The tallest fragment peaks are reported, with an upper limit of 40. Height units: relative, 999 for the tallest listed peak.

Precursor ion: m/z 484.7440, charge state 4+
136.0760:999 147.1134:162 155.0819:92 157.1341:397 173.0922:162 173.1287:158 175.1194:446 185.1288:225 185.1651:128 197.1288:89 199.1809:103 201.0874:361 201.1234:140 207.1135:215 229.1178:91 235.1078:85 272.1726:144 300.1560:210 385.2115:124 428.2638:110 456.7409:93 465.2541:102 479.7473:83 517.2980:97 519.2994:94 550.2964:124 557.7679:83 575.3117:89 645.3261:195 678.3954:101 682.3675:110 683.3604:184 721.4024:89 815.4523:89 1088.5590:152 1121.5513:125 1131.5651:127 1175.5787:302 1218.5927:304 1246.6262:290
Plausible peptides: none found

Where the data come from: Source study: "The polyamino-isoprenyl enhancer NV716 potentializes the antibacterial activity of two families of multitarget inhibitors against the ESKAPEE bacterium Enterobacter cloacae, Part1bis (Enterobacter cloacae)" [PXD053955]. The sample was sourced from Enterobacter cloacae. Proteins were subjected to digestion with trypsin. Which instrument? Q Exactive Plus. Multiply charged fragments may be listed at their singly charged m/z, since the data were charge-deconvoluted.